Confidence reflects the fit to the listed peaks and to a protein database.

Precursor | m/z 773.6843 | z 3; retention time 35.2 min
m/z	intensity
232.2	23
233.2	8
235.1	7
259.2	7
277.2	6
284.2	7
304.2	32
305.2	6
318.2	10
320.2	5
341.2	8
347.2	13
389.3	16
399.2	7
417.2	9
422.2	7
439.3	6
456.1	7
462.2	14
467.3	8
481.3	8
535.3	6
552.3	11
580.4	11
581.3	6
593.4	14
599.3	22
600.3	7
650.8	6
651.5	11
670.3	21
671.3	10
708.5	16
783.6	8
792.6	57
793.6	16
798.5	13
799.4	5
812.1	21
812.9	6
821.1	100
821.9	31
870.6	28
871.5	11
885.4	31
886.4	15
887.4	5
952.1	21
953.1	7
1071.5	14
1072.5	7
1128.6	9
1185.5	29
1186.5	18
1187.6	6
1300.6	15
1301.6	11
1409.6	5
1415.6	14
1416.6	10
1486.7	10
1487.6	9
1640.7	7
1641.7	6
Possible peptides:
  VGFIYVGPADDGGWSQAHDN(deam)GR, 0.98
PTMs: deamidation on N20 | Calculated monoisotopic mass: 2318.0352 Da | Precursor mass error: -1.8 ppm | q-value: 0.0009
Assignments:
232.2,y2
347.2,y3
462.2,y4
599.3,y5
670.3,y6
798.5,y7
885.4,y8
1071.5,y9
1128.6,y10
1185.5,y11
593.4,y11^2
1300.6,y12
650.8,y12^2
1415.6,y13
708.5,y13^2
1486.7,y14
792.6,y15^2
1640.7,y16
821.1,y16^2
870.6,y17^2
952.1,y18^2
304.2,b3
417.2,b4
580.4,b5
399.2,b4-18
389.3,a4
552.3,a5
600.3,y5 iso1
671.3,y6 iso1
799.4,y7 iso1
886.4,y8 iso1
1072.5,y9 iso1
1186.5,y11 iso1
1301.6,y12 iso1
1416.6,y13 iso1
1487.6,y14 iso1
1641.7,y16 iso1

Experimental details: The sample: organism: enrichment culture (Acetobacterium wieringae and Comamonas sp.); material: cells; medium: H2/bicarbonate minimal medium; treatment: isoprene; time: 10 days. The proteins underwent trypsin digestion. Instrument: Orbitrap Fusion Lumos; fragmentation: HCD. Low-resolution MS/MS; allow 0.5 m/z on fragment masses.